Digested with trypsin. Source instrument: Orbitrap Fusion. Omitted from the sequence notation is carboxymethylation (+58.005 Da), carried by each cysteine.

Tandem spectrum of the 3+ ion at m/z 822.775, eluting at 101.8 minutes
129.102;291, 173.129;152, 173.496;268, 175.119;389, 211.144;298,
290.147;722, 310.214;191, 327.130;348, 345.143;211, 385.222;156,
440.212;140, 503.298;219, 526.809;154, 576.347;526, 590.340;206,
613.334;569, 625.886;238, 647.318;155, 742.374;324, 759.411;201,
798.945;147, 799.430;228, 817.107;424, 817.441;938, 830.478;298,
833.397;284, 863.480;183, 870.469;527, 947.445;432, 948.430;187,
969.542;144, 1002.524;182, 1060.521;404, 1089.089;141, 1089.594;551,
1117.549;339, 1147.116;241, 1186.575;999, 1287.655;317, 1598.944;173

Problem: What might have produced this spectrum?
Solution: RLDIDEKPLVVQLNWNKDDR 99%

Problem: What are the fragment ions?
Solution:
y1: 175.119
y2: 290.147
y5: 647.318
y6: 833.397
y7: 947.445
y8: 1060.521
y10: 1287.655
b3: 385.222
b5: 613.334
b6: 742.374
b7: 870.469
b10 2+: 590.340
b18 2+: 1089.089
y19-NH3 2+: 1147.116
p-NH3 3+: 817.107
PL internal: 211.144
PLV internal: 310.214
p-NH3 3+ isotope: 817.441

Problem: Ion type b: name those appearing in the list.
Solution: b3, b5, b6, b7, b10 and b18.

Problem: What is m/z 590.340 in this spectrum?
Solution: Peak at m/z 590.340, assigned b10 2+: the first 10 residues (RLDIDEKPLV), charge 2+.

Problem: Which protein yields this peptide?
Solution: Afadin (AFDN, P55196), residues 103 to 122.